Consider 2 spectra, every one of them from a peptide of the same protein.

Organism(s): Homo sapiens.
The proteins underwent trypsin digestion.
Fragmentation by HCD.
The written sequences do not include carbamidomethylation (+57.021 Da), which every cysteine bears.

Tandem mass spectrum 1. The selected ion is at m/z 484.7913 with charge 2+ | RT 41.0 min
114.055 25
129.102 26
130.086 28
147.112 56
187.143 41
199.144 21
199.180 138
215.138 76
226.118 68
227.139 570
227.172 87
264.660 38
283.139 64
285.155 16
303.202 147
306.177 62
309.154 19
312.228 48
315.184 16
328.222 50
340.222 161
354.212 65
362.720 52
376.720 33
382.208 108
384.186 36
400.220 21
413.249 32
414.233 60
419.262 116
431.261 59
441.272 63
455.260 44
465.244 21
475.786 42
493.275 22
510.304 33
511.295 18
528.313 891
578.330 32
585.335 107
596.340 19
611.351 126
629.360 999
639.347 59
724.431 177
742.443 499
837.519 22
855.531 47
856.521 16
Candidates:
1. [+42.0106]-ALLTPQGVK, almost certain
Peak identities: 629.36 -> y6, 528.31 -> y5, 227.14 -> b2, 742.44 -> y7, 724.43 -> y7-H2O, 340.22 -> b3, 303.20 -> y3, 611.35 -> y6-H2O, 419.26 -> y8-H2O 2+, 382.21 -> internal PQGV, 215.14 -> internal LT, 226.12 -> internal PQ, 283.14 -> internal PQG, 441.27 -> b4, 306.18 -> y6-H2O 2+, 414.23 -> y4-NH3, 431.26 -> y4, 147.11 -> y1, 362.72 -> y7-H2O 2+, 328.22 -> internal LLT, 312.23 -> a3, 855.53 -> y8, 475.79 -> parent-H2O 2+, 187.14 -> internal LT-CO, 264.66 -> y5 2+, 384.19 -> internal TPQG, 413.25 -> y4-H2O, 130.09 -> y1-NH3, 129.10 -> y1-H2O, 114.06 -> b1, 837.52 -> y8-H2O, 199.14 -> a2, 315.18 -> y6 2+, 285.16 -> internal QGV

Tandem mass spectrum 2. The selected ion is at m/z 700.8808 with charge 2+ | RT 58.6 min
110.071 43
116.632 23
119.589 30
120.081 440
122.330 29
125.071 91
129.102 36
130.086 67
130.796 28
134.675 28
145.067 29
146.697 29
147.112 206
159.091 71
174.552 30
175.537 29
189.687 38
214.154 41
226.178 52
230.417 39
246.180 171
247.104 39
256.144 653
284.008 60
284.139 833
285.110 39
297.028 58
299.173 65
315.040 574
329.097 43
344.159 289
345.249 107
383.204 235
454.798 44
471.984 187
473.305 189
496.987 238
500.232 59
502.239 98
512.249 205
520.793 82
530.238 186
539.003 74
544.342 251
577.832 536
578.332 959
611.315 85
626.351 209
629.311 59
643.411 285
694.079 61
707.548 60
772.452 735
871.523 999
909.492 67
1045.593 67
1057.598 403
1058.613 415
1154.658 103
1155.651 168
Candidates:
1. [+42.0106]-GFPWVEVAQVVK, almost certain
Peak identities: 871.52 -> y8, 284.14 -> internal PW, 772.45 -> y7, 256.14 -> internal PW-CO, 577.83 -> y10 2+, 120.08 -> imm(F), 1057.60 -> y9, 344.16 -> b3, 643.41 -> y6, 544.34 -> y5, 383.20 -> internal PWV, 147.11 -> y1, 512.25 -> internal PWVE, 473.31 -> y4, 530.24 -> b4, 246.18 -> y2, 345.25 -> y3, 1154.66 -> y10, 611.32 -> internal PWVEV, 520.79 -> y9-NH3 2+, 159.09 -> imm(W), 130.09 -> y1-NH3, 299.17 -> internal VAQ, 629.31 -> b5, 247.10 -> b2, 129.10 -> y1-H2O

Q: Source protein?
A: Uncharacterized protein C8orf74 (C8orf74, Q6P047).

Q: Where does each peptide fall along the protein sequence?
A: ALLTPQGVK (2-10), GFPWVEVAQVVK (59-70).

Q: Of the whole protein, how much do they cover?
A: Coverage 7% (21/294 residues).